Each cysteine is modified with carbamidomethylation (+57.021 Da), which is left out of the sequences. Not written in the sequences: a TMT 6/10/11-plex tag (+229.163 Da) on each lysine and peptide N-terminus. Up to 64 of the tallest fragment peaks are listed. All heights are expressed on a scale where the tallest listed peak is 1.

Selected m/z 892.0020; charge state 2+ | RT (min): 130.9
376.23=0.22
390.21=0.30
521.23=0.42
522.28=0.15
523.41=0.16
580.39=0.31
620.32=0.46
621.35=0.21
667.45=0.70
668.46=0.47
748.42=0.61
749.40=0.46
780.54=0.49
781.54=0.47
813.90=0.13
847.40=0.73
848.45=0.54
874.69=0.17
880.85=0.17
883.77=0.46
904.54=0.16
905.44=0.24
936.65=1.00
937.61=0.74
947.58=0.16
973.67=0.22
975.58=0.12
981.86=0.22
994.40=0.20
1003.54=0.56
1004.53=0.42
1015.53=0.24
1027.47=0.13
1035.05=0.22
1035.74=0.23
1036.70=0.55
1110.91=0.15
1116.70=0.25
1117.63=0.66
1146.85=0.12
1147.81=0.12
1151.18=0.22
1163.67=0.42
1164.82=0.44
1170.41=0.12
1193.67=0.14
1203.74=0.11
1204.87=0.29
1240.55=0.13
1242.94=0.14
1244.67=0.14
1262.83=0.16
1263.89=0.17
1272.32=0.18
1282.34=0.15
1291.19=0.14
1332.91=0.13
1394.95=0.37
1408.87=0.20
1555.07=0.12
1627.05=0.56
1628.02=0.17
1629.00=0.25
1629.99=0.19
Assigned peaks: 376.23 y1, 523.41 y2, 580.39 y3, 667.45 y4, 780.54 y5, 936.65 y7, 1035.74 y8, 1163.67 y9, 1262.83 y10, 390.21 b1, 521.23 b2, 620.32 b3, 748.42 b4, 847.40 b5, 904.54 b6, 1003.54 b7, 1116.70 b8, 1203.74 b9, 975.58 a7, 522.28 b2 isotope, 621.35 b3 isotope, 937.61 y7 isotope, 1004.53 b7 isotope
Suggested sequence: CMVQVGVISGFK, probability 99%
Monoisotopic mass: 1781.9938 Da | Bond coverage: 11 of 11 | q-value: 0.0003 | Neutral mass: 1781.989 Da

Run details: Organism(s): Homo sapiens. The enzyme used for digestion was trypsin. Instrument and fragmentation method: Orbitrap Fusion, CID. Fragment m/z values are accurate only to about 0.5.